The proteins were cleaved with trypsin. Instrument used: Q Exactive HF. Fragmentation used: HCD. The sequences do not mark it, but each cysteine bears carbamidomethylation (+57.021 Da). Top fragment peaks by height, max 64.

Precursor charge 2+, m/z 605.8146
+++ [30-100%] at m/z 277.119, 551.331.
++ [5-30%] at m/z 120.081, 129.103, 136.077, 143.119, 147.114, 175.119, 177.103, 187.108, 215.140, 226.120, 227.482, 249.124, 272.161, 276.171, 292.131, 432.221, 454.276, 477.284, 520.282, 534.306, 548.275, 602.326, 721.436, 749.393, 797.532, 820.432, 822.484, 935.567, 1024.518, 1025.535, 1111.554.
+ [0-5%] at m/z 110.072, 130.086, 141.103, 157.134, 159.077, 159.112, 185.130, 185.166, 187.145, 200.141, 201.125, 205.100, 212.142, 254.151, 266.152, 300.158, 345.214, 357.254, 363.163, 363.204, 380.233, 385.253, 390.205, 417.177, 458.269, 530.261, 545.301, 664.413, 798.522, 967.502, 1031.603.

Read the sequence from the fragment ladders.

The uncharged mass of the precursor at m/z 605.8146 (2+) is 1209.615 Da.

For the y series, read from the C-terminus and start from water plus a proton (19.018):
y1 175.119: +156.101 = R
y? 432.221: +257.102 = a gap that could be A + W, or C(+57.02) + P, or E + Q
y? 545.301: +113.080 = L/I
y? 602.326: +57.025 = G
y? 749.393: +147.067 = F
y? 820.432: +71.039 = A
y? 967.502: +147.070 = F
y? 1024.518: +57.016 = G
y? 1111.554: +87.036 = S
Gap between the last y ion and the whole peptide (MH+): 99.07 = V

These singly charged ions give only part of the sequence: VSGFAFGL[257.102]R. L = Leu or Ile.

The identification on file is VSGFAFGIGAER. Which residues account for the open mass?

The gap of 257.102 is GAE, calculated 257.101.
The whole peptide comes to 1209.614 Da, against 1209.615 measured.

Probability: 0.99
Ions assigned:
* 120.08 = Imm-F
* 159.11 = a2
* 175.12 = y1
* 187.11 = b2
* 226.12 = b3-18
* 292.13 = internal SGF
* 432.22 = y4
* 545.30 = y5
* 602.33 = y6
* 749.39 = y7
* 820.43 = y8
* 967.50 = y9
* 1024.52 = y10
* 1111.55 = y11